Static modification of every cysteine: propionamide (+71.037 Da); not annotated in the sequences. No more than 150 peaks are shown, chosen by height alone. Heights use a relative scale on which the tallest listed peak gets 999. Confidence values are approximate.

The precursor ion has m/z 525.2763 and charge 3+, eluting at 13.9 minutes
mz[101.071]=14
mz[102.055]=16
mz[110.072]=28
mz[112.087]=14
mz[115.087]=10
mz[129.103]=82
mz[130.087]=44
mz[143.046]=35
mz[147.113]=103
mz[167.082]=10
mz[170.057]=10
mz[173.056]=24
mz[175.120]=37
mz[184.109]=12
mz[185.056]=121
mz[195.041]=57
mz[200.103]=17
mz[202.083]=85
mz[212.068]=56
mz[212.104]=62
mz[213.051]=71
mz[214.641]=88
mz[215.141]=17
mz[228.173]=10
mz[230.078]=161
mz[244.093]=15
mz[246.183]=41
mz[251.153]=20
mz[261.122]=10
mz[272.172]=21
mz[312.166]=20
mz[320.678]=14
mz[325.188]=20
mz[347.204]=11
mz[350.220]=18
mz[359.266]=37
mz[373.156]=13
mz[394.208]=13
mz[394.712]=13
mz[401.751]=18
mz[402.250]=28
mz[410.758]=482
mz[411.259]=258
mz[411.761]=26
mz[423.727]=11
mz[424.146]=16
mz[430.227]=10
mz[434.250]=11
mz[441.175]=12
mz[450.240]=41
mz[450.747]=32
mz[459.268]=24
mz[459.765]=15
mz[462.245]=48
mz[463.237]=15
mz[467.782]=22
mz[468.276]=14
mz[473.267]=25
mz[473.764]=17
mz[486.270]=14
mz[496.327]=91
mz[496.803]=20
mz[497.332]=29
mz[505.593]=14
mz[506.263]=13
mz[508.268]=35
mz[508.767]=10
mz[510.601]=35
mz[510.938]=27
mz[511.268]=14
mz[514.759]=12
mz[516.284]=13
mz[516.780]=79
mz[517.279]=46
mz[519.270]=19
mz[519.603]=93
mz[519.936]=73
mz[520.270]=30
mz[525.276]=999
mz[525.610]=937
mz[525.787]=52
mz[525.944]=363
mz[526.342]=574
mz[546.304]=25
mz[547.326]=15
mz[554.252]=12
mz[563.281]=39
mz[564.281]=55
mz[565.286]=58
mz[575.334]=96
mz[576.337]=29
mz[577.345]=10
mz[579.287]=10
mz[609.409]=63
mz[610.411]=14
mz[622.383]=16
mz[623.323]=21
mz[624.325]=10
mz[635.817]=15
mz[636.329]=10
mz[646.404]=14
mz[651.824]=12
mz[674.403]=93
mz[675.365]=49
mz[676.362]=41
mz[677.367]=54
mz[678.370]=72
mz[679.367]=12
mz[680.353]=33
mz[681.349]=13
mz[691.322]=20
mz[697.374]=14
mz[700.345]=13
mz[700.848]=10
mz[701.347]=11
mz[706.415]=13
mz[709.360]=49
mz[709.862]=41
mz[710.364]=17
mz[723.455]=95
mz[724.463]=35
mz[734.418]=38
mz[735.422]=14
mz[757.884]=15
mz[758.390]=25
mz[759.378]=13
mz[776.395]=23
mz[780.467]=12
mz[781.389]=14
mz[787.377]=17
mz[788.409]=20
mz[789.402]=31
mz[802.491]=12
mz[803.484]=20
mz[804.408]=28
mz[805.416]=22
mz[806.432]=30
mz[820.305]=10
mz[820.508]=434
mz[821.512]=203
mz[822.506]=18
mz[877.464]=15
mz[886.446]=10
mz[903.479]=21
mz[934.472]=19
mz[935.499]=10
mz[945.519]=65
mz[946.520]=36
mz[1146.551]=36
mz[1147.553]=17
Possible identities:
- RFIEETTGPDRPR	0.90
Modifications: none
Elemental formula: C67H108N22O22
Error: +3.9 ppm
Backbone bonds with an ion: 11 of 12
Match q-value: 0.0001
Measured neutral mass: 1572.807 Da
Order not shown by the fragments: P9-D10
Assignments: 525.28 is parent 3+; 525.61 is parent 3+ 13C; 525.94 is parent 3+ 13C2; 519.60 is parent-NH3 3+; 214.64 is y3 2+; 519.94 is parent-NH3 3+ 13C; 709.36 is y12 2+; 709.86 is y12 2+ 13C; 450.24 is y8 2+; 175.12 is y1; 1146.55 is b10; 680.35 is y6-NH3; 520.27 is parent-NH3 3+ 13C2; 546.30 is b4; 758.39 is b6-H2O; 776.40 is b6; 623.32 is y5-NH3; 272.17 is y2; 312.17 is y5-NH3 2+; 934.47 is b8; 519.27 is parent-H2O 3+; 215.14 is y3 2+ 13C; 710.36 is y12 2+ 13C2; 1147.55 is b10 13C; 102.06 is E immonium; 635.82 is y11 2+; 697.37 is y6; 112.09 is R-NH3 immonium; 781.39 is y7-NH3; 320.68 is y5 2+; 759.38 is b6-NH3; 700.35 is b12 2+; 651.82 is b11 2+; 514.76 is y9 2+; 701.35 is b12 2+ 13C2; 430.23 is b7-H2O 2+; 579.29 is y10 2+; 624.33 is y5-NH3 13C; 700.85 is b12 2+ 13C
Further peaks fit a co-eluting peptide: DNPNIHLVK, 2+, precursor 525.29. Ions: 147.11 is y1; 230.08 is b2; 246.18 is y2; 359.27 is y3; 441.18 is b4; 496.33 is y4; 609.41 is y5; 691.32 is b6; 723.46 is y6; 820.51 is y7

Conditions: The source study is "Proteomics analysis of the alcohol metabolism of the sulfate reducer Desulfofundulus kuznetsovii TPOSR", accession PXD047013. The material is from Desulfofundulus sp. TPOSR. The sample: strain: TPOSR (DSM 110707); genome: GCF_011393055.1; material: cells; treatment: lactate (20 mM) as electron donor; time: mid-exponential phase. Digestion protease: trypsin. Instrument = Orbitrap Exploris 480; fragmentation = HCD.